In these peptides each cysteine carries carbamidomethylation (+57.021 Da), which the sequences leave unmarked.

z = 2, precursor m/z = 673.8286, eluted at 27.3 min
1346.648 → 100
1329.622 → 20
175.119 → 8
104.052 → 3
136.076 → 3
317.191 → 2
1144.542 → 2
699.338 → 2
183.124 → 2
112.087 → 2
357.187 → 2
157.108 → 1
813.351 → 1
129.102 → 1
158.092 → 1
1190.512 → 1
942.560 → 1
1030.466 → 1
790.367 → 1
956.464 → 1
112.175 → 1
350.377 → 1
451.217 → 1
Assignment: RAEAEAAMAEAAR (0.90)
PTMs: none; Calculated mass: 1345.6408 Da; Precursor mass error: +1.3 ppm; Cleavages seen: 5 of 12; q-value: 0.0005; Neutral mass: 1345.643 Da
Identified fragments: 1346.648 prec; 175.119 y1; 104.052 M immonium; 317.191 y3; 699.338 b7; 112.087 R-NH3 immonium; 357.187 b3; 157.108 y1-H2O; 813.351 b8-NH3; 158.092 y1-NH3; 1030.466 b10; 451.217 b9++

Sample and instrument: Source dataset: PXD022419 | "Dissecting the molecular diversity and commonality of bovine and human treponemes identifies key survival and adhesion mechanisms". Recorded for this sample: organism: Treponema pedis; material: cell pellet. The digest was prepared with trypsin. Acquisition instrument: Q Exactive.